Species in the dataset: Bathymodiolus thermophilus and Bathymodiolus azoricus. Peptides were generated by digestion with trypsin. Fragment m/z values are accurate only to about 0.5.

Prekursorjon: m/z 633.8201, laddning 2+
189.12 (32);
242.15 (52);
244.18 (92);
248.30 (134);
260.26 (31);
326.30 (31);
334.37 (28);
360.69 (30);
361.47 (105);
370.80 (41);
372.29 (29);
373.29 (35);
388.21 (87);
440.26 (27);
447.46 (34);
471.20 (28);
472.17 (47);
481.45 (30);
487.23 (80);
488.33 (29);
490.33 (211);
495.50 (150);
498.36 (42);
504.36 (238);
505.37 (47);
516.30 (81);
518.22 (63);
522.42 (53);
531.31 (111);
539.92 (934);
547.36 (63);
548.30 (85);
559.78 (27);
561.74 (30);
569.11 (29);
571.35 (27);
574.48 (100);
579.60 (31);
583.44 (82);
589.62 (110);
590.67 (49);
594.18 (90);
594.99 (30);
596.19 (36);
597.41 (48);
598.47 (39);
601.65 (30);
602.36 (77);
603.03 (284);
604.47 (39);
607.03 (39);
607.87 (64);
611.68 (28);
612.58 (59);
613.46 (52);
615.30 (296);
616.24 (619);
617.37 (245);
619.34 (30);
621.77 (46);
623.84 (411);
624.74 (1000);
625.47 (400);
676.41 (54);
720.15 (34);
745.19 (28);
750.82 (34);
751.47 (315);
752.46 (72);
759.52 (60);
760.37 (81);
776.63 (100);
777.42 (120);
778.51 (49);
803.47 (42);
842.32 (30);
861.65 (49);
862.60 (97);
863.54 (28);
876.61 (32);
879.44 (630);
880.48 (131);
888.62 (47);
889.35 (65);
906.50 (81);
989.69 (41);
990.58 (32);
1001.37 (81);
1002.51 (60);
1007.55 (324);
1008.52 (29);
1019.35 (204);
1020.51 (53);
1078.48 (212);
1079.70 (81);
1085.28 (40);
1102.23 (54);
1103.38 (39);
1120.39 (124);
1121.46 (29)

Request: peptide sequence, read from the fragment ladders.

With m/z 633.8201 and charge 2+, the precursor has a neutral mass of 1265.626 Da.

Series: y; read from: C-terminus; start: water plus a proton (19.018):
y2 248.30: +229.28 = a gap that may be D + N, or K/Q + T (this step gives no order)
y3 361.47: +113.17 = L/I
y4 490.33: +128.86 = E
y6 751.47: +261.14 = a gap that may be F + N, or M(+15.99) + N (this step gives no order)
y7 879.44: +127.97 = K/Q
y8 1007.55: +128.11 = K/Q
y9 1078.48: +70.93 = A
From the last y ion to the whole peptide (MH+): 188.15 = a gap that may be G + M, or S + T (this step gives no order)

In the b series, reading runs from the N-terminus and begins at a proton (1.007):
b2 189.12: +188.11 = a gap that may be G + M, or S + T (this step gives no order)
b3 260.26: +71.14 = A
b4 388.21: +127.95 = K/Q
b5 516.30: +128.09 = K/Q
b7 777.42: +261.12 = a gap that may be F + N, or M(+15.99) + N (this step gives no order)
b8 906.50: +129.08 = E
b9 1019.35: +112.85 = L/I
b10 1120.39: +101.04 = T
The gap from the last b ion to the whole peptide (MH+, less water) is 128.23, which corresponds to K/Q

These singly charged ions give only part of the sequence: (188.11 Da)A(K/Q)(K/Q)(261.12 Da)ELT(K/Q). Each L may be isoleucine.

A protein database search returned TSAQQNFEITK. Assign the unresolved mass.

- TS: calculated 188.080, observed 188.11
- NF: calculated 261.111, observed 261.12
Its calculated mass is 1265.625 Da, and the precursor gives 1265.626.

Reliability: secure, 99%
Fragment assignments: 189.12 [b2], 242.15 [b3-18], 248.30 [y2], 260.26 [b3], 361.47 [y3], 388.21 [b4], 490.33 [y4], 495.50 [y8-18(2+)], 498.36 [b5-18], 504.36 [y8(2+)], 516.30 [b5], 539.92 [y9(2+)], 574.48 [y10-18(2+)], 583.44 [y10(2+)], 619.34 [y5-18], 624.74 [prec-18(2+)], 751.47 [y6], 752.46 [y6 M+1], 759.52 [b7-18], 760.37 [b7-17], 777.42 [b7], 778.51 [b7 M+1], 879.44 [y7], 880.48 [y7 M+1], 889.35 [b8-17], 906.50 [b8], 1001.37 [b9-18], 1007.55 [y8], 1008.52 [y8 M+1], 1019.35 [b9], 1020.51 [b9 M+1], 1078.48 [y9], 1120.39 [b10], 1121.46 [b10 M+1]